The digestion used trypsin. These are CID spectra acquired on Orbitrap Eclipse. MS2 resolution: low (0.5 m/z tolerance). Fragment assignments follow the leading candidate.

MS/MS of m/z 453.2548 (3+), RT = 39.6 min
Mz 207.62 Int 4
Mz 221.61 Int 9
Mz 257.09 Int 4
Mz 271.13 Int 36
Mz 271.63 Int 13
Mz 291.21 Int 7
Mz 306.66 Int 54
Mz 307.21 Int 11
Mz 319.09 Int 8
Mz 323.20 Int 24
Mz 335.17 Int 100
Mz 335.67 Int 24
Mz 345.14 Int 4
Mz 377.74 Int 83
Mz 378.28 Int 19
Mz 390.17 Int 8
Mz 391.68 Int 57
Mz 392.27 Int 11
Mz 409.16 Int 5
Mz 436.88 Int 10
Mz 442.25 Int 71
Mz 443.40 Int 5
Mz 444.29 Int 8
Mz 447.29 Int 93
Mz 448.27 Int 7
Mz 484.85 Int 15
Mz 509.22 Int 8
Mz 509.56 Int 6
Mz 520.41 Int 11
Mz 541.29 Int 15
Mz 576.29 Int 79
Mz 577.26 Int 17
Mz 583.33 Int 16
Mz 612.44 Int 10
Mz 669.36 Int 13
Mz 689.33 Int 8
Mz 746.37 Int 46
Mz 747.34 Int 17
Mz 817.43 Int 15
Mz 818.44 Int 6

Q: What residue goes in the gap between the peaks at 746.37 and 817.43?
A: The separation is 71.06, consistent with alanine (A) at residue mass 71.04.

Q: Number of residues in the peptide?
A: A total of 11 residues.

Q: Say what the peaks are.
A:
ion	m/z
y3	319.09
y4	390.17
y6	576.29
y7	689.33
y7++	345.14
y8	746.37
y9	817.43
y9++	409.16
b1	442.25
b1++	221.61
b2	541.29
b2++	271.13
b3	612.44
b3++	306.66
b4	669.36
b4++	335.17
b5++	391.68
b7++	484.85
b8++	520.41
b10-H2O++	583.33
b1 iso1	443.40
y6 iso1	577.26
y8 iso1	747.34
y9 iso1	818.44

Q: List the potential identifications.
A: (+304.21)-HVAGIEGASGR
How sure: 99%

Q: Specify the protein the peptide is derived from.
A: UDP-glucose 6-dehydrogenase (KY5_3218c, A0A291Q9N8), residues 60 to 70.

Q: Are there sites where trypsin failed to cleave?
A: Missed cleavages: none.

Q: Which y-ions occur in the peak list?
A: y3, y4, y6, y7, y8 and y9.